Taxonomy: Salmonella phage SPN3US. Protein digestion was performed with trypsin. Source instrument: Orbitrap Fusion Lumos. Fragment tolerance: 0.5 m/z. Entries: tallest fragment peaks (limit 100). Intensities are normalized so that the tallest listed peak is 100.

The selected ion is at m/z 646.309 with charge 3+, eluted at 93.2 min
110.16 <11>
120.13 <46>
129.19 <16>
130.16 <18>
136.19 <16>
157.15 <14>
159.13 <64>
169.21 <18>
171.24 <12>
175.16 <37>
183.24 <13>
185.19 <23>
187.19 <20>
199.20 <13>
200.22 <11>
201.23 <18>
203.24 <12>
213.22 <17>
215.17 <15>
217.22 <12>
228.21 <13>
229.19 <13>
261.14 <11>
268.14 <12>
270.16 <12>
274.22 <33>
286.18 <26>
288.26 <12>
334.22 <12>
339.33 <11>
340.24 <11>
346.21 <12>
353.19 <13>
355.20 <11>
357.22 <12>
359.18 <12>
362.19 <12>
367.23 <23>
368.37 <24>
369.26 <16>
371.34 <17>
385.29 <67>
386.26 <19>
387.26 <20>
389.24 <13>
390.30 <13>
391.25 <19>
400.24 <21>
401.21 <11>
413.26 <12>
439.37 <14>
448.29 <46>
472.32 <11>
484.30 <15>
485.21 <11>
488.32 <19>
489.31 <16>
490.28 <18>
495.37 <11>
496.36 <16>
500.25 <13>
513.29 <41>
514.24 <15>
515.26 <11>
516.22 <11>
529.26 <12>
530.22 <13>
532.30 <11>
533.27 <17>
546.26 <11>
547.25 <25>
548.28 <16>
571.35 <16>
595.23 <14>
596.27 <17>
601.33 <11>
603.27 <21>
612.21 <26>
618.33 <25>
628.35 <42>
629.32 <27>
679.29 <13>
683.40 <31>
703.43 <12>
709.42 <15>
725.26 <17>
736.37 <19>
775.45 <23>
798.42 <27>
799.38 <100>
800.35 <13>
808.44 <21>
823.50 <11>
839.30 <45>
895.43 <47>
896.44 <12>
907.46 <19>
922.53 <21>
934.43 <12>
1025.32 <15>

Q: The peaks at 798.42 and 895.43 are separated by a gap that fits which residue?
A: The gap equals 97.01 and corresponds to proline (P), which has a residue mass of 97.05.

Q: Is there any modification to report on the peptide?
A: No.

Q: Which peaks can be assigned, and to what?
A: 385.29 is y3, 895.43 is y8, 448.29 is y8^2, 120.13 is imm(F), 513.29 is y4, 175.16 is y1, 683.40 is y6, 798.42 is y7, 367.23 is y3-18, 386.26 is y3 13C, 514.24 is y4 13C, 215.17 is b2, 679.29 is b6, 530.22 is b5-18, 270.16 is y2-18, 362.19 is b3, 896.44 is y8 13C, 288.26 is y2

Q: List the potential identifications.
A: VDFADMFTDPDGIQPLR
Reliability: 99%
Not ruled out: none in contention

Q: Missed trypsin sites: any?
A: No missed cleavages.

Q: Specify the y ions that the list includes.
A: y1, y2, y3, y4, y6, y7 and y8.

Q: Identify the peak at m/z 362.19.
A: m/z 362.19 is due to b3, that is, the first 3 residues (VDF), charge 1+.